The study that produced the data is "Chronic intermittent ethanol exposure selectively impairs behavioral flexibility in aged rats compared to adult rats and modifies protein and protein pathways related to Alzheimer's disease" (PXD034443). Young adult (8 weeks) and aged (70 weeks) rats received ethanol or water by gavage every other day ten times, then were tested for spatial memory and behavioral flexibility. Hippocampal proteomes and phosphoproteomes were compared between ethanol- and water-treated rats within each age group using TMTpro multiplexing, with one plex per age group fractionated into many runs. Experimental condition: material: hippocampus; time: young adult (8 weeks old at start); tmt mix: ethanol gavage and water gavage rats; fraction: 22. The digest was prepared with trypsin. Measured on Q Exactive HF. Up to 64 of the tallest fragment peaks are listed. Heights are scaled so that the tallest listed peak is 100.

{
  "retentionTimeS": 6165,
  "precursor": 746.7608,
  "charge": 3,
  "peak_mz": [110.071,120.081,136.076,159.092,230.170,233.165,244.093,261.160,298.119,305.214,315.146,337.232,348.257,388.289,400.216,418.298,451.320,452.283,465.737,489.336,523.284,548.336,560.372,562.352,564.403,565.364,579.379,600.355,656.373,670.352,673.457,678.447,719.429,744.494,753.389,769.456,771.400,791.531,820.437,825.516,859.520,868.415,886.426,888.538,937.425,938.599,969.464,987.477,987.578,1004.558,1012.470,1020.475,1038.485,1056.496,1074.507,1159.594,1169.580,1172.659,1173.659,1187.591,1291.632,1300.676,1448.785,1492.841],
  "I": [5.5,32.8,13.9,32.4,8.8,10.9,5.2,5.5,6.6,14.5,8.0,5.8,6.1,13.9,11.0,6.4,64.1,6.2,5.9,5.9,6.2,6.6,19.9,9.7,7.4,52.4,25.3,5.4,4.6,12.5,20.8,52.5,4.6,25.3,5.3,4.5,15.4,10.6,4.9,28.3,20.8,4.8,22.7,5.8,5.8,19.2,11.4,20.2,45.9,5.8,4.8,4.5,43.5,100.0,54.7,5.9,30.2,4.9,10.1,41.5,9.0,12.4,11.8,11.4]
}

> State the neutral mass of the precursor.
Multiplying (m/z − 1.00728) by 3 gives a neutral mass of 2237.261 Da.

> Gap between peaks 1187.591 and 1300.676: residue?
Measured gap 113.085 versus residue mass 113.084: a match to leucine or isoleucine (L/I).

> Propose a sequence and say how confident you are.
(+304.21)-W(+31.99)FTDTSIILFLNK(+304.21)
Certainty: 90%

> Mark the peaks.
y1 451.320
y2 565.364
y3 678.447
y4 825.516
y5 938.599
b1 523.284
b2 670.352
b3 771.400
b4 886.426
b5 987.477
b6 1074.507
b7 1187.591
b8 1300.676
y2-NH3 548.336
b3-H2O 753.389
b4-H2O 868.415
b5-H2O 969.464
b6-H2O 1056.496
b7-H2O 1169.580
a7 1159.594
int(LF-CO) 233.165
int(LF) 261.160
imm. F 120.081
imm. W 159.092
whole tag 305.214

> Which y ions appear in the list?
y1, y2, y3, y4 and y5.

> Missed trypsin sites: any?
No missed sites.